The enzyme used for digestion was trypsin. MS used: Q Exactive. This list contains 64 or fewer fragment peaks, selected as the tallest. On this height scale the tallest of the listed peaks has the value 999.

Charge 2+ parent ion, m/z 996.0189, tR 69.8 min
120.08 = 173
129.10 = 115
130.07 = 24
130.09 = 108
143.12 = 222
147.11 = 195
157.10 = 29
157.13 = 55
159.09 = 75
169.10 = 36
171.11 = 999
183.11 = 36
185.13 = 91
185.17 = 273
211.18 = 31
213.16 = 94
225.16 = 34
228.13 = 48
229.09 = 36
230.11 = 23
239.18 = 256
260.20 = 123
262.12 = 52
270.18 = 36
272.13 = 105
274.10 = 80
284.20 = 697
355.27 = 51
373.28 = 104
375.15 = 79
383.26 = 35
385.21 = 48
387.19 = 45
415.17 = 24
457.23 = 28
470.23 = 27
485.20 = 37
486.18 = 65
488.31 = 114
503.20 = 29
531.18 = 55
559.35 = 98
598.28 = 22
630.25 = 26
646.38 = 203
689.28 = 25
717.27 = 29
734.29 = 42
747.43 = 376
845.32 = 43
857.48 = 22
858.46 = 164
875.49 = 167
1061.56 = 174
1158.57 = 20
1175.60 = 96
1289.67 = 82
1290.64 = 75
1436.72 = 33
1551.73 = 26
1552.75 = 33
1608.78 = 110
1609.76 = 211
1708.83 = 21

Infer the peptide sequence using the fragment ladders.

At charge 2+, a precursor m/z of 996.0189 gives a neutral mass of 1990.023 Da.

y ladder as read from the C-terminus, with water plus a proton (19.018) as the base:
y1 147.11: +128.09 = K
y2 260.20: +113.09 = L/I
y3 373.28: +113.08 = L/I
y4 488.31: +115.03 = D
y5 559.35: +71.04 = A
y6 646.38: +87.03 = S
y7 747.43: +101.05 = T
y8 875.49: +128.06 = Q
y9 1061.56: +186.07 = W
y10 1175.60: +114.04 = N
y12 1436.72: +261.12 = a gap that may be F + N (this step gives no order)
y13 1551.73: +115.01 = D
End of the y ladder to MH+: 439.30 = a stretch that the mass alone does not identify

Reading from the N-terminal end, the b series starts at a proton (1.007):
b2 171.11: +170.10 = a gap that may be A + V, or G + L/I (this step gives no order)
b3 284.20: +113.09 = L/I
b4 383.26: +99.06 = V

From b 383.26, y 1551.73 and the neutral mass: 57.05 = G

Together the steps give <170.10>LVGD<261.12>NWQTSADLLK, with each open stretch written as its mass. Each L may be isoleucine.

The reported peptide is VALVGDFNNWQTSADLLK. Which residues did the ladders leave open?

VA accounts for the 170.10 gap (calc. 170.106).
FN accounts for the 261.12 gap (calc. 261.111).
Peptide mass: 1990.016 Da (calculated).

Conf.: 99%
Fragment matches: y1 147.11, y2 260.20, y3 373.28, y4 488.31, y5 559.35, y6 646.38, y7 747.43, y8 875.49, y9 1061.56, y10 1175.60, y11 1289.67, y12 1436.72, y13 1551.73, y14 1608.78, b2 171.11, b3 284.20, b4 383.26, y1-H2O 129.10, y1-NH3 130.09, y3-H2O 355.27, y8-H2O 857.48, y8-NH3 858.46, y10-NH3 1158.57, a2 143.12, int VG 157.10, int AL-CO 157.13, int AL 185.13, int LV-CO 185.17, int LV 213.16, int NN 229.09, int QT 230.11, int FN 262.12, int LVG 270.18, int VGD 272.13, int SAD 274.10, int TSAD 375.15, int LVGD 385.21, int SADL 387.19, int NNW 415.17, imm(F) 120.08, imm(W) 159.09